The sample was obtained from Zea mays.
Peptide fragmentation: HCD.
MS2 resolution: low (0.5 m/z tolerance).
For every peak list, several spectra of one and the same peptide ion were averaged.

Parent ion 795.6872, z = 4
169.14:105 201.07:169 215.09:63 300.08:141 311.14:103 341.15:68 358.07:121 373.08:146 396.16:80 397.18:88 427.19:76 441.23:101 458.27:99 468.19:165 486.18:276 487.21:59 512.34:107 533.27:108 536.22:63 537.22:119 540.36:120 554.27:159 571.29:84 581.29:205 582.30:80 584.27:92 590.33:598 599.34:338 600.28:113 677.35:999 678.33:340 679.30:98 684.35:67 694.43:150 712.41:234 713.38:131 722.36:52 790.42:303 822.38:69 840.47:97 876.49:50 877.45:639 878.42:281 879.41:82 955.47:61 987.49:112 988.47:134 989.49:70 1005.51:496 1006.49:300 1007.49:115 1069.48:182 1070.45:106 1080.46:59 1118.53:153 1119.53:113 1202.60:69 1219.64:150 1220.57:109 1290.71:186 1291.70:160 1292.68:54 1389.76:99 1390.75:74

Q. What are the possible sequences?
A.
1. ATAELLLGADNPVINQGLVATLQSLSGTGSLR (almost certain)

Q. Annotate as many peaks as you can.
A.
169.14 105 n/a
201.07 169 n/a
215.09 63 n/a
300.08 141 n/a
311.14 103 n/a
341.15 68 n/a
358.07 121 n/a
373.08 146 b4+
396.16 80 n/a
397.18 88 n/a
427.19 76 n/a
441.23 101 n/a
458.27 99 a5+
468.19 165 b5-H2O+
486.18 276 b5+
487.21 59 b5+ iso1
512.34 107 n/a
533.27 108 y5+
536.22 63 n/a
537.22 119 n/a
540.36 120 n/a
554.27 159 n/a
571.29 84 a6+
581.29 205 b6-H2O+
582.30 80 b6-H2O+ iso1
584.27 92 n/a
590.33 598 y6+
599.34 338 b6+
600.28 113 b6+ iso1
677.35 999 y7+
678.33 340 y7+ iso1
679.30 98 n/a
684.35 67 a7+
694.43 150 b7-H2O+
712.41 234 b7+
713.38 131 b7+ iso1
722.36 52 n/a
790.42 303 y8+
822.38 69 b9-H2O+
840.47 97 b9+
876.49 50 n/a
877.45 639 y9+
878.42 281 y9+ iso1
879.41 82 n/a
955.47 61 b10+
987.49 112 y10-H2O+
988.47 134 y10-NH3+
989.49 70 y10-NH3+ iso1
1005.51 496 y10+
1006.49 300 y10+ iso1
1007.49 115 n/a
1069.48 182 b11+
1070.45 106 b11+ iso1
1080.46 59 n/a
1118.53 153 y11+
1119.53 113 y11+ iso1
1202.60 69 y12-NH3+
1219.64 150 y12+
1220.57 109 y12+ iso1
1290.71 186 y13+
1291.70 160 y13+ iso1
1292.68 54 n/a
1389.76 99 y14+
1390.75 74 y14+ iso1

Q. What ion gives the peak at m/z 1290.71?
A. mz=1290.71; ion=y13+; description=the last 13 residues (ATLQSLSGTGSLR), charge 1+

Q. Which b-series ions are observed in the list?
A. b4, b5, b6, b7, b9, b10 and b11.